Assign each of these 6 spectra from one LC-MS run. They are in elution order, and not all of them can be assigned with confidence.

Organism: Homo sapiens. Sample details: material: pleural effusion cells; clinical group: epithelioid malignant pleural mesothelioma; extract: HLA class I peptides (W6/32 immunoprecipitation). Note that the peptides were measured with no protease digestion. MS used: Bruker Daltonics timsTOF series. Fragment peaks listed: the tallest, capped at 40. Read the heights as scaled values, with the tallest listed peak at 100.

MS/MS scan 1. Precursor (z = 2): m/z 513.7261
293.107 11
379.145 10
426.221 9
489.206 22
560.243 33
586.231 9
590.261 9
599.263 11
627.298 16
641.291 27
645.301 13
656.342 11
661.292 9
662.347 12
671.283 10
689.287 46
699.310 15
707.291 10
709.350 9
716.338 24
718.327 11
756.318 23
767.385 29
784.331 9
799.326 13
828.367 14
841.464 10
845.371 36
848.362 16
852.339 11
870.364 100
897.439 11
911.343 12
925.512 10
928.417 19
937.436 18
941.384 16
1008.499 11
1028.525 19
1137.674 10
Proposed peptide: GVNDKMAEY - near certain
Elemental formula: C43H67N11O16S | Monoisotopic mass: 1025.4488 Da | Bond coverage: 6 of 8 | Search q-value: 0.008
Matched peaks:
293.107 11 y2-18
379.145 10 ?
426.221 9 ?
489.206 22 NDKM internal
560.243 33 ?
586.231 9 ?
590.261 9 ?
599.263 11 ?
627.298 16 b6-18
641.291 27 y5
645.301 13 b6
656.342 11 ?
661.292 9 ?
662.347 12 ?
671.283 10 ?
689.287 46 ?
699.310 15 b7-17
707.291 10 ?
709.350 9 ?
716.338 24 b7
718.327 11 ?
756.318 23 y6
767.385 29 ?
784.331 9 ?
799.326 13 ?
828.367 14 ?
841.464 10 ?
845.371 36 b8
848.362 16 ?
852.339 11 y7-18
870.364 100 y7
897.439 11 ?
911.343 12 ?
925.512 10 ?
928.417 19 ?
937.436 18 ?
941.384 16 ?
1008.499 11 ?
1028.525 19 ?
1137.674 10 ?

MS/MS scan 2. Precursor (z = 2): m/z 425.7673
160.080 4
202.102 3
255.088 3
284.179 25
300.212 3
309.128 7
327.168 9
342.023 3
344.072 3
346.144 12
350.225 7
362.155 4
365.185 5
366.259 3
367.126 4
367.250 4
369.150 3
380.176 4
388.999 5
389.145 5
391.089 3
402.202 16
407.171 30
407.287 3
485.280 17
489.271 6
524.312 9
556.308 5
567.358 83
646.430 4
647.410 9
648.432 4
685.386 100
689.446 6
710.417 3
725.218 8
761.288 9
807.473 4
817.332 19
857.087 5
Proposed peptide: unknown

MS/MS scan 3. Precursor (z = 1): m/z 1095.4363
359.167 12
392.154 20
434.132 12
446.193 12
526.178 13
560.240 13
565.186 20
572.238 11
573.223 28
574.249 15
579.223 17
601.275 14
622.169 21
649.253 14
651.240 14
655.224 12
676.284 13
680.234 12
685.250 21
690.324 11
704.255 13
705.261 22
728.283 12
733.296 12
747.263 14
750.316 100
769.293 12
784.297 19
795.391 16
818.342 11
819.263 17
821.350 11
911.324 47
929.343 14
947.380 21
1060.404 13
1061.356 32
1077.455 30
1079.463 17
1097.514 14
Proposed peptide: EESPFNNQM - likely
Matched peaks:
359.167 12 PFN internal
392.154 20 y3
434.132 12 ?
446.193 12 ?
526.178 13 ?
560.240 13 ?
565.186 20 ?
572.238 11 b5-18
573.223 28 ?
574.249 15 ?
579.223 17 ?
601.275 14 PFNNQ internal
622.169 21 ?
649.253 14 ?
651.240 14 ?
655.224 12 ?
676.284 13 ?
680.234 12 ?
685.250 21 ?
690.324 11 ?
704.255 13 ?
705.261 22 ?
728.283 12 ?
733.296 12 y6-17
747.263 14 ?
750.316 100 y6
769.293 12 ?
784.297 19 ?
795.391 16 ?
818.342 11 b7
819.263 17 ?
821.350 11 ?
911.324 47 ?
929.343 14 b8-17
947.380 21 ?
1060.404 13 ?
1061.356 32 ?
1077.455 30 p-18
1079.463 17 ?
1097.514 14 ?

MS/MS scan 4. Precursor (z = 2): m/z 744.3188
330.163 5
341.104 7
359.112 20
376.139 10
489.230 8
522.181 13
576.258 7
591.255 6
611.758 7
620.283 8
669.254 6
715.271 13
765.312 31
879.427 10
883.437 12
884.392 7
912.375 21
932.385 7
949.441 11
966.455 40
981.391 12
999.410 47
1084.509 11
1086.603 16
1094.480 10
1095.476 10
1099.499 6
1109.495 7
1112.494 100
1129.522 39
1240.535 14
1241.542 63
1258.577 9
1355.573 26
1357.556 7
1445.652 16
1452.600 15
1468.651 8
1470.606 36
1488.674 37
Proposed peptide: DDQYSRFSLENN - near certain
Elemental formula: C62H90N18O25 | Monoisotopic mass: 1486.6325 Da | Bond coverage: 9 of 11 | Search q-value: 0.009
Matched peaks:
330.163 5 SLE internal
341.104 7 b3-18
359.112 20 b3
376.139 10 y3
489.230 8 y4
522.181 13 b4
576.258 7 y5
591.255 6 ?
611.758 7 ?
620.283 8 y10-18^2+
669.254 6 ?
715.271 13 ?
765.312 31 b6
879.427 10 y7
883.437 12 ?
884.392 7 a7
912.375 21 b7
932.385 7 ?
949.441 11 y8-17
966.455 40 y8
981.391 12 b8-18
999.410 47 b8
1084.509 11 a9
1086.603 16 ?
1094.480 10 b9-18
1095.476 10 b9-17
1099.499 6 ?
1109.495 7 ?
1112.494 100 b9
1129.522 39 y9
1240.535 14 y10-17
1241.542 63 b10
1258.577 9 ?
1355.573 26 b11
1357.556 7 ?
1445.652 16 ?
1452.600 15 ?
1468.651 8 ?
1470.606 36 ?
1488.674 37 ?

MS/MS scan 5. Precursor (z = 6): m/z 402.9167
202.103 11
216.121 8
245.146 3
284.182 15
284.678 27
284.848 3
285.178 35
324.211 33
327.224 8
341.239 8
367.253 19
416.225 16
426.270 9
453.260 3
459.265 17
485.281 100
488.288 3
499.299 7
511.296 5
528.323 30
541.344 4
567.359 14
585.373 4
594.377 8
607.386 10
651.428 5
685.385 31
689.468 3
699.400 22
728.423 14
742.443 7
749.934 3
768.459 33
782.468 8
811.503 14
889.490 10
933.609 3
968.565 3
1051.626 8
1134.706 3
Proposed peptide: no reliable match

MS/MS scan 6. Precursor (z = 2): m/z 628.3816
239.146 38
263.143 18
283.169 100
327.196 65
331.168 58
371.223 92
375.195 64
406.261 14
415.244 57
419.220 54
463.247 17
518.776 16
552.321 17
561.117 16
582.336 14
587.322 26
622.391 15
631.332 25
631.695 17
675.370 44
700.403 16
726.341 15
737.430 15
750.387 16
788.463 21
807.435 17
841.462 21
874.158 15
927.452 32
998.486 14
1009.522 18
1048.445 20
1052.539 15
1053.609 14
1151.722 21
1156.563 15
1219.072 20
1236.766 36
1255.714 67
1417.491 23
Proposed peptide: unassigned